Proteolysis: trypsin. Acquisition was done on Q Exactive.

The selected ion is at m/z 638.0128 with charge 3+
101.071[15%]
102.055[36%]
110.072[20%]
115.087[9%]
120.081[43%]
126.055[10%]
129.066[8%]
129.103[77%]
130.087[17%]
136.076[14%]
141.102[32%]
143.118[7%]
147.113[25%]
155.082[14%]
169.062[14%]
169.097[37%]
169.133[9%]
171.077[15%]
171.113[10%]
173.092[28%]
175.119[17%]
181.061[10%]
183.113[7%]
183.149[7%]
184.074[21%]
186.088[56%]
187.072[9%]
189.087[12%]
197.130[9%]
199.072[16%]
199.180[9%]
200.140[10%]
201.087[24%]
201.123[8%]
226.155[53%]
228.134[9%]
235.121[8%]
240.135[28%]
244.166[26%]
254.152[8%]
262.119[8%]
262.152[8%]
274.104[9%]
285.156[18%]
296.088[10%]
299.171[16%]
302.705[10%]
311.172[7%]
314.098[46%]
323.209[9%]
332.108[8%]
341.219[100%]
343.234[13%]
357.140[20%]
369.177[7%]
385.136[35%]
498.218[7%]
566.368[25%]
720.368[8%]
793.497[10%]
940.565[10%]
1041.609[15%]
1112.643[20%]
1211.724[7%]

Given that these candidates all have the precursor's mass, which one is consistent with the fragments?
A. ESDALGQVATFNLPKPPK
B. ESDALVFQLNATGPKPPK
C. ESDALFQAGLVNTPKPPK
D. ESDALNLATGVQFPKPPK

A

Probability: 99%
What each peak is: {"341.219": "y3", "129.103": "y1-H2O", "226.155": "y2-H2O", "314.098": "b3-H2O", "120.081": "immonium F", "102.055": "a1", "385.136": "b4-H2O", "244.166": "y2", "566.368": "y5", "147.113": "y1", "1112.643": "y10", "285.156": "internal GQV", "130.087": "y1-NH3", "199.072": "b2-H2O", "299.171": "internal LGQ", "1041.609": "y9", "101.071": "immonium Q", "189.087": "a2", "171.113": "y3++", "793.497": "y7", "940.565": "y8", "274.104": "internal SDA", "323.209": "y3-H2O", "332.108": "b3", "1211.724": "y11", "498.218": "b5-H2O"}